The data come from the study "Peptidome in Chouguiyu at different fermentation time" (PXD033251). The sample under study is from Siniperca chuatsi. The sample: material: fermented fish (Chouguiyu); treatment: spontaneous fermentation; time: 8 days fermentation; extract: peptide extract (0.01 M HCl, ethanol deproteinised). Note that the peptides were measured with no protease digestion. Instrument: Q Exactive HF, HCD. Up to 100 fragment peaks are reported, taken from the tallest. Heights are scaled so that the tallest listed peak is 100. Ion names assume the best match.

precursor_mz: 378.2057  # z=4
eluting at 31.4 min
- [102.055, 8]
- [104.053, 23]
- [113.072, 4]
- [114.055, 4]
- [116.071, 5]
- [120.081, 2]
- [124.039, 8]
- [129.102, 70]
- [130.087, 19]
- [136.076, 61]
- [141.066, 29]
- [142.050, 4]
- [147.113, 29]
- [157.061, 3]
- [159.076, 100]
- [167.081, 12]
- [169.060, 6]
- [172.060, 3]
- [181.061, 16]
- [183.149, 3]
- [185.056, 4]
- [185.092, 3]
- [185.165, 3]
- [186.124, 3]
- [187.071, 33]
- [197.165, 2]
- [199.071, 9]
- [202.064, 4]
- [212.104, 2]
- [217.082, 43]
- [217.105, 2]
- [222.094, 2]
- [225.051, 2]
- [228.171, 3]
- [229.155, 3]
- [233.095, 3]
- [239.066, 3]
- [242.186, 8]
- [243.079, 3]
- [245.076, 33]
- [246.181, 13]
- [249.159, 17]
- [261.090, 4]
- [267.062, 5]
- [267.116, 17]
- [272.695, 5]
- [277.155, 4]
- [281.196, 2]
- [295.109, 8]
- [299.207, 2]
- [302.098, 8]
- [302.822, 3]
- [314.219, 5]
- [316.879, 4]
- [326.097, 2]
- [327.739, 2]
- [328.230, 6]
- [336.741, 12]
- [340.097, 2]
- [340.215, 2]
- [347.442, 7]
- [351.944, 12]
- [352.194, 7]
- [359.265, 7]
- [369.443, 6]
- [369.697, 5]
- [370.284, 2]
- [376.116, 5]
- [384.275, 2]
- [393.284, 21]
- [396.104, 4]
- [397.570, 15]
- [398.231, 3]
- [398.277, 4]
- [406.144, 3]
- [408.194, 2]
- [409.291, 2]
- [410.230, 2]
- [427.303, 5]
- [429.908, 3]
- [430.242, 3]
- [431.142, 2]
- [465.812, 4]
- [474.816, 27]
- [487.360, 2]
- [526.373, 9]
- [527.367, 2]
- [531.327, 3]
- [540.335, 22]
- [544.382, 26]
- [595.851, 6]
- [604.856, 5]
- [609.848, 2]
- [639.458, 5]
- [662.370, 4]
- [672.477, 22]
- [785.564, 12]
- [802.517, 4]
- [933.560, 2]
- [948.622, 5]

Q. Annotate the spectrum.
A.
- 147.11: y1
- 246.18: y2
- 359.27: y3
- 487.36: y4
- 544.38: y5
- 272.70: y5^2
- 672.48: y6
- 336.74: y6^2
- 785.56: y7
- 393.28: y7^2
- 948.62: y8
- 474.82: y8^2
- 316.88: y8^3
- 540.34: y9^2
- 604.86: y10^2
- 662.37: y11^2
- 187.07: b2
- 302.10: b3
- 431.14: b4
- 129.10: y1-H2O
- 130.09: y1-NH3
- 228.17: y2-H2O
- 229.16: y2-NH3
- 328.23: y6-NH3^2
- 595.85: y10-H2O^2
- 169.06: b2-H2O
- 159.08: a2
- 186.12: int KG
- 217.08: int DE-CO
- 233.10: int EM-CO
- 242.19: int LK
- 243.08: int EM-H2O
- 245.08: int DE
- 249.16: int YL-CO
- 261.09: int EM
- 267.12: int MY-CO
- 277.16: int YL
- 295.11: int MY
- 299.21: int LKG
- 314.22: int KGK
- 376.12: int DEM
- 398.28: int GKLV
- 408.19: int MYL
- 427.30: int LKGK
- 102.06: Imm-E
- 104.05: Imm-M
- 136.08: Imm-Y

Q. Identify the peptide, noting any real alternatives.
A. DADEMYLKGKLVK
Confidence in the match: 99%